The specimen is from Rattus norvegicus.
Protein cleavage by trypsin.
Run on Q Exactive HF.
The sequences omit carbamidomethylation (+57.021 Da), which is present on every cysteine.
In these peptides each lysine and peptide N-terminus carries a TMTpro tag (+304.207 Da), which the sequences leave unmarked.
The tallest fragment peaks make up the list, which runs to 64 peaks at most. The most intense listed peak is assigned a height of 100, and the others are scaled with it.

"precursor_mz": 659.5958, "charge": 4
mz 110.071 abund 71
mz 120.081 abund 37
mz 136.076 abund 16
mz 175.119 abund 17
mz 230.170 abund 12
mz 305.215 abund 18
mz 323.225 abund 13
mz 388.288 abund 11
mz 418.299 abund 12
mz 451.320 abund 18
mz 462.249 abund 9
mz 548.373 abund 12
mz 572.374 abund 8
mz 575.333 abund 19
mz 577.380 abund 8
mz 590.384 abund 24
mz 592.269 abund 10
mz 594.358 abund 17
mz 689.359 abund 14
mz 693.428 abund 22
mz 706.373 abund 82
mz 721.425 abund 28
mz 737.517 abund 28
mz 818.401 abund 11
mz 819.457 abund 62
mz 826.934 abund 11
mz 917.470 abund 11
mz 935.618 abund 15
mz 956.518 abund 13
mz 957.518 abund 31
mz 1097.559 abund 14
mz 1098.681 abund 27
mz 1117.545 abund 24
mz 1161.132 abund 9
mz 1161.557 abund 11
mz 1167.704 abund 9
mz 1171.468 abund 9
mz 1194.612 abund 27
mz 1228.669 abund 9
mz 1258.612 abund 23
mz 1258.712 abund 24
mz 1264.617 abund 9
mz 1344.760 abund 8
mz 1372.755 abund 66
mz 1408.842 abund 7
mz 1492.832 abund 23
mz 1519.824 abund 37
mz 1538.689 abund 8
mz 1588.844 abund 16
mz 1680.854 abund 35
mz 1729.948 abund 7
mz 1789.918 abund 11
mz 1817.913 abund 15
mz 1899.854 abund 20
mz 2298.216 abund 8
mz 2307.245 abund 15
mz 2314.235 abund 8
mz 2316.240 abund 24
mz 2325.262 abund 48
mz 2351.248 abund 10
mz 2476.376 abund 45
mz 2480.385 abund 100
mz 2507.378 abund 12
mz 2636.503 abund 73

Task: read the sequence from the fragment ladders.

The precursor m/z of 659.5958 at charge 4+ translates to a neutral mass of 2634.354 Da.

The y-ion series, read from the C-terminus, with a start of 19.018 (water plus a proton):
y1 175.119: +156.101 = R
y? 462.249: +287.130 = a gap that could be M + R, or T + W
y? 575.333: +113.084 = L/I
y? 706.373: +131.040 = M
y? 819.457: +113.084 = L/I
y? 956.518: +137.061 = H
Delta mass, final y ion to intact peptide (MH+): 1678.84 = an unresolved gap

Reading from the N-terminal end, the b series starts at a proton (1.007):
b1 737.517: +736.510 = K(+304.21) with the terminal +304.21
b3 935.618: +198.101 = a gap that could be P + T
b4 1098.681: +163.063 = Y
b5 1258.712: +160.031 = C(+57.02)
b6 1372.755: +114.043 = N
b7 1519.824: +147.069 = F

b 1519.824 plus y 956.518 differs from the neutral mass plus two protons by 160.03 = C(+57.02)

So far the sequence reads K<gap 198.101>YCNFCHLML<gap 287.130>R, with masses in place of the unread parts. Mass does not tell L from I, so L stands for either.

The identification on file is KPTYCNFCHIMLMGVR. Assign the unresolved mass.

PT accounts for the 198.101 gap (calc. 198.100).
MGV accounts for the 287.130 gap (calc. 287.130).
Its calculated mass is 2634.355 Da, and the precursor gives 2634.354.

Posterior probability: 99%
Peaks accounted for:
m/z 110.071: imm(H)
m/z 120.081: imm(F)
m/z 136.076: imm(Y)
m/z 175.119: y1
m/z 305.215: intact tag
m/z 462.249: y4
m/z 575.333: y5
m/z 706.373: y6
m/z 737.517: b1
m/z 819.457: y7
m/z 935.618: b3
m/z 956.518: y8
m/z 1098.681: b4
m/z 1258.712: b5
m/z 1344.760: a6
m/z 1372.755: b6
m/z 1519.824: b7